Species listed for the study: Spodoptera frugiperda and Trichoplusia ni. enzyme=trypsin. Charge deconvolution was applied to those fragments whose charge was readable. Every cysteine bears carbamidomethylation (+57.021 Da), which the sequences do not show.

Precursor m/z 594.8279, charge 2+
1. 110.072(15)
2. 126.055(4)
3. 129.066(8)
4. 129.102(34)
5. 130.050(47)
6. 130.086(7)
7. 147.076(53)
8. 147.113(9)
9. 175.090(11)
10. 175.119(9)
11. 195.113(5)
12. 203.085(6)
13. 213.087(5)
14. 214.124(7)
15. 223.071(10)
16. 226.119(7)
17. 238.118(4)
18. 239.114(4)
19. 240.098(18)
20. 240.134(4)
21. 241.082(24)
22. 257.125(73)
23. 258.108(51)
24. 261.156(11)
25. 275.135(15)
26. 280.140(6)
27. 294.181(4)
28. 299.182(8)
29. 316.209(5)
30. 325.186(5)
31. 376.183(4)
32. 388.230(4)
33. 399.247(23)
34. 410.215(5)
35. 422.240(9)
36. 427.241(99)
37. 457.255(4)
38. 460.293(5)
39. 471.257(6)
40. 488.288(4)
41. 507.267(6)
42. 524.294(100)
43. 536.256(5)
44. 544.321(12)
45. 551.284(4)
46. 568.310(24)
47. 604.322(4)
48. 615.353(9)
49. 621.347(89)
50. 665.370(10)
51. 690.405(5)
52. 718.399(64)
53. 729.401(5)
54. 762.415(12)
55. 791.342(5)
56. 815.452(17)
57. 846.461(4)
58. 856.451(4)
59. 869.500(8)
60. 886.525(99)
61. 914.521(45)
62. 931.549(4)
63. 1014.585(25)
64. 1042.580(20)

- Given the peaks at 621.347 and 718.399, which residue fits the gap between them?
  That is a gap of 97.052, so it matches proline (P) (residue mass 97.053).

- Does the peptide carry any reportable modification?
  The answer is no.

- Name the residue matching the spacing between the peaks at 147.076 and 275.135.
  It works out to 128.059, which fits glutamine (Q) (residue mass 128.059).

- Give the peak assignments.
  147.076 (y1); 275.135 (y2); 471.257 (y4); 568.310 (y5); 762.415 (y7); 299.182 (b3); 427.241 (b4); 524.294 (b5); 621.347 (b6); 718.399 (b7); 815.452 (b8); 914.521 (b9); 1042.580 (b10); 129.066 (y1-H2O); 130.050 (y1-NH3); 257.125 (y2-H2O); 258.108 (y2-NH3); 551.284 (y5-NH3); 410.215 (b4-NH3); 507.267 (b5-NH3); 604.322 (b6-NH3); 399.247 (a4); 690.405 (a7); 886.525 (a9); 1014.585 (a10); 195.113 (int. PP); 226.119 (int. QP); 294.181 (int. PPV); 325.186 (int. PVQ); 422.240 (int. PPVQ); 488.288 (int. PPPPV)

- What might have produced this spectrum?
  RAAQPPPPVQQ
ID confidence: very high, 99%
Other possibilities: nothing close

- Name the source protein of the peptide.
  Insulin-like growth factor 2 mRNA-binding protein 1 isoform X1 (LOC118270986, A0A9R0E6X9, Spodoptera frugiperda), residues 553 to 563.

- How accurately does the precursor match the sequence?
  A theoretical m/z of 594.8278 puts the error at +0.1 ppm.